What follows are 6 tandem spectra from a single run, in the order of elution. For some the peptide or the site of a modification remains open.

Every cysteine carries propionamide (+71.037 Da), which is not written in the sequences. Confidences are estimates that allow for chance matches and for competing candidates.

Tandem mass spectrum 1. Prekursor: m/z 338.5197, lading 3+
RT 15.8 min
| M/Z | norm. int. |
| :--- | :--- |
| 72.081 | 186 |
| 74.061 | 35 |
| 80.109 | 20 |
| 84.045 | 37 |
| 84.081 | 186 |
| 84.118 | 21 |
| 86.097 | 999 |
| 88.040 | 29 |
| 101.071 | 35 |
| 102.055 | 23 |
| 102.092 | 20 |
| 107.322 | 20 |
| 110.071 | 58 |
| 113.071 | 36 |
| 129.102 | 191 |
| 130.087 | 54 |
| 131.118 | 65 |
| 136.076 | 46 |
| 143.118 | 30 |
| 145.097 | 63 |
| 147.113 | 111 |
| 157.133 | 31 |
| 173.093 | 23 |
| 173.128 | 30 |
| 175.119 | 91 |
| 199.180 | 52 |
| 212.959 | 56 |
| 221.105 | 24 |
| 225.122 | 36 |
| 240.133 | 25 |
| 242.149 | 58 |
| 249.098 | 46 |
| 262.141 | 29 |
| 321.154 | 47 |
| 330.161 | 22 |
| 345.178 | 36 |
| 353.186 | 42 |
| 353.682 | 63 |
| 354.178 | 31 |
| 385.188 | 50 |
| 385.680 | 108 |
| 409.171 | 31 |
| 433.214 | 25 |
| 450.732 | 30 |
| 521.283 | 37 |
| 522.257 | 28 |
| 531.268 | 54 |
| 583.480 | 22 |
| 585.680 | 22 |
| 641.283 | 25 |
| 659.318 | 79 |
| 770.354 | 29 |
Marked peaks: y1(2+) 74.061, imm Q-17 84.045, imm K-17 84.081, imm L/I 86.097, imm D 88.040, imm Q 101.071, imm H 110.071, y1-18 129.102, y1-17 130.087, y1 147.113, a2 199.180, internal IQ 242.149, y2 262.141, y5-18(2+) 321.154, y5(2+) 330.161, y3-64 345.178, y6-18(2+) 385.188, y6-17(2+) 385.680, y3 409.171, y7(2+) 450.732, y4 522.257, y5 659.318, y6-17 770.354
Proposed peptide: IIQHLM[Oxidation]DK (almost certain)
Order not fixed by the main ion series: I2-Q3

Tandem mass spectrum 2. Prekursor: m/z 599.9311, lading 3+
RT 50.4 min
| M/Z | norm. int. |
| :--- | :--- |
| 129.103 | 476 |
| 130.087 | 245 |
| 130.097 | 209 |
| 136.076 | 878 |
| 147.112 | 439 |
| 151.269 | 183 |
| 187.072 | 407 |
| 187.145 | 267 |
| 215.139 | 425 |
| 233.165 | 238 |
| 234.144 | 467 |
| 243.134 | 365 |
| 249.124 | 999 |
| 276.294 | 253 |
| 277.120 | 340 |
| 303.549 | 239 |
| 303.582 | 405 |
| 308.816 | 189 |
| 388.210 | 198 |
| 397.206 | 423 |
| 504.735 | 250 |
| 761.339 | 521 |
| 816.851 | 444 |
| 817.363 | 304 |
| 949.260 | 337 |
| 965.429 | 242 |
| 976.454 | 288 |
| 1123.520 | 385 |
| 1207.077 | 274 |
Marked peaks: y1-18 129.103, y1-17 130.087, imm Y 136.076, y1 147.112, internal LE-28 215.139, y2 234.144, internal LE 243.134, a2 249.124, b2 277.120, y3 397.206, y12(2+) 761.339, y13-18(2+) 816.851, y8 976.454, y9 1123.520
Proposed peptide: FECSHFSSYLEYSK (highly likely)
Order not fixed by the main ion series: F1-E2, C3-H5, S7-E11

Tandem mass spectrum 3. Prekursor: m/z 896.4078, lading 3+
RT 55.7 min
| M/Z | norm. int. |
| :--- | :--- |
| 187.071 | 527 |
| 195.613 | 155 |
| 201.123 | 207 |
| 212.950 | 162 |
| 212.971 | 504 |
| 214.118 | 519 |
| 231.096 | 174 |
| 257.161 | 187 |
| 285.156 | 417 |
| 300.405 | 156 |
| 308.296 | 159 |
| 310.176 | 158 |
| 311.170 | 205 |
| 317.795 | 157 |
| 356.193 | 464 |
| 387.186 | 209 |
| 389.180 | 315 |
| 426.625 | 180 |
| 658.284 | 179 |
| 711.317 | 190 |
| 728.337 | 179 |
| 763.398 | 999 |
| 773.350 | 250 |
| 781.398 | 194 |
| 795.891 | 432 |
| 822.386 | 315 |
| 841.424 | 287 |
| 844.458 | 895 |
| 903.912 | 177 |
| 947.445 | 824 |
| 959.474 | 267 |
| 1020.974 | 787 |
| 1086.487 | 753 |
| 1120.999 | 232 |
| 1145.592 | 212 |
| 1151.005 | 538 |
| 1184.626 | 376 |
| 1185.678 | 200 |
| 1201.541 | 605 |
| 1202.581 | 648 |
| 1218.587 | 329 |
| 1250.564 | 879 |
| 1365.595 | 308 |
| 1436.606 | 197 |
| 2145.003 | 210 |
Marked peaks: b2 187.071, b4 387.186, y15(2+) 822.386, y8 844.458, y16(2+) 903.912, y17(2+) 947.445, y9 959.474, y18(2+) 1020.974, y19(2+) 1086.487, y20(2+) 1151.005, y11 1184.626, y21(2+) 1201.541
Proposed peptide: GEVTEMFSYEESNPKDPAAVTETR (highly likely)
Order not fixed by the main ion series: G1-E2, E10-N13, P14-K15, P17-R24

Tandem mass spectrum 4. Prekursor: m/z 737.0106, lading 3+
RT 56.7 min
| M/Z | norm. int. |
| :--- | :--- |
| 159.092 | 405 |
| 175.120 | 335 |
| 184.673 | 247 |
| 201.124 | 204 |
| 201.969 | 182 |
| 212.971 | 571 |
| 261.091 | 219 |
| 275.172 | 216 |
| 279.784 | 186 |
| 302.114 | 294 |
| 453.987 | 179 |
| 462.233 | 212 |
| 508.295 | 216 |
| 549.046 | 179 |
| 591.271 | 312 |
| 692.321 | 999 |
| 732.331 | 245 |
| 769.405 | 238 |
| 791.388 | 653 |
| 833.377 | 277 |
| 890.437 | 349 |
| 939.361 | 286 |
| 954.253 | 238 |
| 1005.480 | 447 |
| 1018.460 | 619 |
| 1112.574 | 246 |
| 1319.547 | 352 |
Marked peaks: imm W 159.092, y1 175.120, internal VT 201.124, internal WD 302.114, y4 462.233, y5 591.271, y6 692.321, b6 732.331, y7 791.388, b7 833.377, y9 1005.480, b9 1018.460, b11 1319.547
Proposed peptide: RPDFSETGQWDVVTETEGR (almost certain)
Order not fixed by the main ion series: R1-E6, G8-Q9, T16-G18

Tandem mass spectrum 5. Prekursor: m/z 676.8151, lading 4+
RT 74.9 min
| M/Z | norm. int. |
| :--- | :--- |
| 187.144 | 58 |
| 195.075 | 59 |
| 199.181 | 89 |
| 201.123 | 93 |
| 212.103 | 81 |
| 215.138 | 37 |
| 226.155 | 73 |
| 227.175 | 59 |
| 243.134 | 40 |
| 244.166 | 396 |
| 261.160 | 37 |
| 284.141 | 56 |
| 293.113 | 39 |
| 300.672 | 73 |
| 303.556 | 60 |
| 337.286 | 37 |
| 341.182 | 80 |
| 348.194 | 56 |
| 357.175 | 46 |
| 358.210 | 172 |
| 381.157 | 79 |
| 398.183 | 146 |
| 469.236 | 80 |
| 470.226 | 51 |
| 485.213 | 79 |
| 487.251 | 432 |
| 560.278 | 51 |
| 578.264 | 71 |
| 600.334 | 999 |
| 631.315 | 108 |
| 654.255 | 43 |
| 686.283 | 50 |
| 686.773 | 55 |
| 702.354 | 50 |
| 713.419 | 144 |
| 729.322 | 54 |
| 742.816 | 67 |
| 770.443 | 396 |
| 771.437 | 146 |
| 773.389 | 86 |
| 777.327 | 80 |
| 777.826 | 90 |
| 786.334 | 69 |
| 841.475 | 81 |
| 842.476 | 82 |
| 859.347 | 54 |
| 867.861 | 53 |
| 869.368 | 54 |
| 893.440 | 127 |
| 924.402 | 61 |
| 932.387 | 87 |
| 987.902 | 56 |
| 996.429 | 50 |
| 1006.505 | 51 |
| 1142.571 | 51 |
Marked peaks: b2-17 195.075, internal IL-28 199.181, internal IS 201.123, b2 212.103, internal LE-28 215.138, y2-18 226.155, internal IL 227.175, internal LE 243.134, y2 244.166, internal PW 284.141, internal YE 293.113, y5(2+) 300.672, y3-17 341.182, internal ENL 357.175, y3 358.210, b3-17 381.157, b3 398.183, y4-18 469.236, y4-17 470.226, b4 485.213, y4 487.251, y5 600.334, b11(2+) 686.283, y6 713.419, b12(2+) 742.816, y7 770.443, b13-18(2+) 777.327, b13-17(2+) 777.826, b13(2+) 786.334, y8 841.475, y8 M+1 842.476, b14-17(2+) 859.347, b14(2+) 867.861, b15(2+) 932.387, b17-17(2+) 987.902, b17(2+) 996.429
Proposed peptide: NPWSMDENLM[Oxidation]HISYEAGILENPK (about even); or NPWSM[Oxidation]DENLMHISYEAGILENPK (about even)
Too few site-determining ions to place the modification firmly.

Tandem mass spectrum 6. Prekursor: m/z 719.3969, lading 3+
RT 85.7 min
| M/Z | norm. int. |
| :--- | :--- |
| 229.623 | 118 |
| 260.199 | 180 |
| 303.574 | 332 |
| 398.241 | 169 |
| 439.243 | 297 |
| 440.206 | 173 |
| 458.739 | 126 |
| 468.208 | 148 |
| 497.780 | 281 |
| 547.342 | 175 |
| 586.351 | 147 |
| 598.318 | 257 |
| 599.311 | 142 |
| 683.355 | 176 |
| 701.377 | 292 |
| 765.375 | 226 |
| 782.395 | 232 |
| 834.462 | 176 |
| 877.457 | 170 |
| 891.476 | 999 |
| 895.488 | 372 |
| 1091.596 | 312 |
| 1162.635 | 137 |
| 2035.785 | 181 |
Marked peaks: y2 260.199, b4-17 468.208, y5 547.342, b5 598.318, b7-17 765.375, b7 782.395, y8 834.462, y9 891.476, b8 895.488, y11 1091.596, y12 1162.635
Proposed peptide: QQDIIPSLVASIGDTASSLLK (highly likely)
Order not fixed by the main ion series: Q1-I5, P6-S7, S11-I12, D14-A16, S17-L19, L20-K21

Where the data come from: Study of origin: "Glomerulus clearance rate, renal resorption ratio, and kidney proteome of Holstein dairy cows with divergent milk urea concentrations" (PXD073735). Sample: Bos taurus. Sample conditions: strain: German Holstein; material: kidney cortex and medulla; medium: total mixed ration, 15% crude protein. The peptides result from digestion with trypsin. The measurements were made on Q Exactive HF.